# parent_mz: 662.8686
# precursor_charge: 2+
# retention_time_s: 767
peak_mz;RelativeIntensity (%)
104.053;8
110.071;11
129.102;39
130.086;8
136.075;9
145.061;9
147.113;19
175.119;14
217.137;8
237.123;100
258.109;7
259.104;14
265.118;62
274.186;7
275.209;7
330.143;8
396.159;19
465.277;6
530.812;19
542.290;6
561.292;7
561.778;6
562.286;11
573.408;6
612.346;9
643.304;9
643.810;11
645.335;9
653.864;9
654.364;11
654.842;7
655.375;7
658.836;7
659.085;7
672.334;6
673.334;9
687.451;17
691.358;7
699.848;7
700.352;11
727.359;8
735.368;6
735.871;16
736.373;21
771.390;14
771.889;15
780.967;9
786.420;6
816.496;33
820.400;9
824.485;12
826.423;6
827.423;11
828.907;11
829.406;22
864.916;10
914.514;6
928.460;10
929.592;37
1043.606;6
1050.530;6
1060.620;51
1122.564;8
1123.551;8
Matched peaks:
  147.113 y1 +K
  275.209 y2 +K
  573.408 y5 +GKL
  687.451 y6 +N
  816.496 y7 +E
  1060.620 y9 +ML
  530.812 y9 2+
  612.346 y10 2+ +Y
  265.118 b2 +TY
  396.159 b3 +M
  1050.530 b9
  129.102 y1-H2O
  130.086 y1-NH3
  1043.606 y9-NH3
  237.123 a2
  653.864 precursor-H2O 2+
  654.364 precursor-NH3 2+
  104.053 imm(M)
  136.075 imm(Y)
Proposed peptide: TYMLENGKLKK
Match confidence: 99%
Modified residues: none
Elemental formula: C59H101N15O17S
Calculated mass: 1323.7221 Da
Cleavages seen: 8 of 10
Taxon: Akkermansia muciniphila
Observed mass: 1323.723 Da

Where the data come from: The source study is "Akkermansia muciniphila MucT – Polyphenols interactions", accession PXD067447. Organism(s): Akkermansia muciniphila ATCC BAA-835. Sample conditions: strain: MucT (ATCC BAA-835); material: cells; medium: basal medium; treatment: vehicle control; time: 21 h. The digesting enzyme was trypsin. Instrument = Orbitrap Exploris 480; fragmentation = HCD.